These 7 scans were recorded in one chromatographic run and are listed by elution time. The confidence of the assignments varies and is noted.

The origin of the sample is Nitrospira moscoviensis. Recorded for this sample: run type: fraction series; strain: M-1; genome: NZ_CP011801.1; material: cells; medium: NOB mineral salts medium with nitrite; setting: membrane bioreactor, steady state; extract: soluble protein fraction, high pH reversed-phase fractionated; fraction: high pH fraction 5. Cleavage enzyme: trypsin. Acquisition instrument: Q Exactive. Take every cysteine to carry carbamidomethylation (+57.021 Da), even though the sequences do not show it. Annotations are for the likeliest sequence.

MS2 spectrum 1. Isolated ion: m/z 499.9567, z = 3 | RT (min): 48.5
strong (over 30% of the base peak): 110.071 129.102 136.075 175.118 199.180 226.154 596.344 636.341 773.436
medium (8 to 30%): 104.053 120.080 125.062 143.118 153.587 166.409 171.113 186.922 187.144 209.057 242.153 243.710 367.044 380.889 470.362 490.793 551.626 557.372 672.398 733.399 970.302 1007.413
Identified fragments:
y1 +R 175.118
y5 557.372
y6 +D 672.398
y7 +T 773.436
y12(2+) 636.341
y9-18(2+) 490.793
a2 199.180
Best candidate: LIGTDPKTDIAVVR
Assignment confidence: fairly high, 90%
Next best: none
Calculated monoisotopic mass: 1496.8562 Da

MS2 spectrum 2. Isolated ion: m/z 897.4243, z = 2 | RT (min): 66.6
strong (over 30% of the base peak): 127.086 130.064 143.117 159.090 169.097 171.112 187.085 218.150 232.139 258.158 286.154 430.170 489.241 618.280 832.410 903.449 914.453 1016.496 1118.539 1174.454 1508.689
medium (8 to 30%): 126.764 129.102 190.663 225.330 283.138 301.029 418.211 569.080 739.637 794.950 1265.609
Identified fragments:
y2 +GR 232.139
y4 +QE 489.241
y5 +E 618.280
y7 +TL 832.410
y8 +A 903.449
y10 +SQ 1118.539
y11 +F 1265.609
y13 +DQ 1508.689
b2 +VW 286.154
a2 258.158
internal WDQ 430.170
immonium W 159.090
Best candidate: VWDQFSQATLEQEGR
Assignment confidence: high, 99%
Next best: none
Calculated monoisotopic mass: 1792.8380 Da

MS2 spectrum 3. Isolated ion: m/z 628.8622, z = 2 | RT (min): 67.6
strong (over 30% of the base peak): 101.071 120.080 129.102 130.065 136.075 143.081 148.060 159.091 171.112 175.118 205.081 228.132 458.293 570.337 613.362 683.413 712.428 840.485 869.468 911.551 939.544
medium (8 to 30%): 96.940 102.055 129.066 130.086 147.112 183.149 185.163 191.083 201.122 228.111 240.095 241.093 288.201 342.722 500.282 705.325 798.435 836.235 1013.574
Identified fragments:
y1 +E 148.060
y2 +G 205.081
b4 500.282
b5 +I 613.362
b6 +V 712.428
b7 +Q 840.485
b8 +V 939.544
immonium Q 101.071
immonium E 102.055
Best candidate: TRELIVQVLGE
Assignment confidence: high, 99%
Next best: none
Calculated monoisotopic mass: 1255.7136 Da

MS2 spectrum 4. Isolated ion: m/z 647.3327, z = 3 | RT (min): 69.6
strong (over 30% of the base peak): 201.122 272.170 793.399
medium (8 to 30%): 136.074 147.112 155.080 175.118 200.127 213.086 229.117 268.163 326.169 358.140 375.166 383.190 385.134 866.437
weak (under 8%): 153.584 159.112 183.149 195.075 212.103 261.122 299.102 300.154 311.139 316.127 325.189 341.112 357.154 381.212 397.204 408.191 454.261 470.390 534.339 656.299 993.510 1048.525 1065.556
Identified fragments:
y1 +R 175.118
y2 +P 272.170
y6 656.299
y8 +PL 866.437
b2 +NP 212.103
b3 +Y 375.166
b2-17 195.075
b3-18 357.154
b3-17 358.140
internal LPG 268.163
internal PDL 326.169
internal LPGD 383.190
internal PGDD 385.134
internal PYF 408.191
immonium Y 136.074
Best candidate: NPYFVPDLKPLPGDDPR
Assignment confidence: fairly high, 90%
Next best: none
Calculated monoisotopic mass: 1938.9840 Da

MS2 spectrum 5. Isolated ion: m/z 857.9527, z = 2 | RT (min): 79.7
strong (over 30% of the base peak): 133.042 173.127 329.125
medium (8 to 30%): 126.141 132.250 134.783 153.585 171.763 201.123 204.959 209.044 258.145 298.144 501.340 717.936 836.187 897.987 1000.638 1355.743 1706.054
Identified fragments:
y4 501.340
b2 +TV 201.123
y2-17 258.145
a2 173.127
internal CPA 329.125
immonium C(cam) 133.042
Best candidate: TVCPAGVDVSDLILQK
Assignment confidence: low, 60%
Next best: something unlisted (low, 40%)

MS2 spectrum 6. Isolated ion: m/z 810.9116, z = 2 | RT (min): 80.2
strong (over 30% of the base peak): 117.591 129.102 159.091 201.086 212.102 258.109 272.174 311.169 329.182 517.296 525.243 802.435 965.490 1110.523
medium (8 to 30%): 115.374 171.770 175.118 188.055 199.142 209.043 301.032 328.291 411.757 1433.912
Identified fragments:
y5 517.296
y8 +GLD 802.435
y9 +Y 965.490
b2 +EA 201.086
b3 +G 258.109
y1-18 129.102
b5-18 525.243
immonium W 159.091
Best candidate: EAGVWIYGLDPTATK
Assignment confidence: fairly high, 90%
Next best: none
Calculated monoisotopic mass: 1619.8195 Da

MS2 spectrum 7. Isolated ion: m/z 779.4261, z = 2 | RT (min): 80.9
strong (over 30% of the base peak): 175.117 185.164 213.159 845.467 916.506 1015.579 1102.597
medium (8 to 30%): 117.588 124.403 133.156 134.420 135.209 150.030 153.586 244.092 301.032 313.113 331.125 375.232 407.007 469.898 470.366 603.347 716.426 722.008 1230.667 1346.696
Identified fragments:
y1 +R 175.117
y3 +TV 375.232
y5 +VE 603.347
y6 +I 716.426
y7 +E 845.467
y8 +A 916.506
y9 +V 1015.579
y10 +S 1102.597
y11 +Q 1230.667
b2 +VL 213.159
a2 185.164
internal DQ 244.092
internal DQS-18 313.113
internal DQS 331.125
Best candidate: VLDQSVAEIVETVR
Assignment confidence: high, 99%
Next best: none
Calculated monoisotopic mass: 1556.8410 Da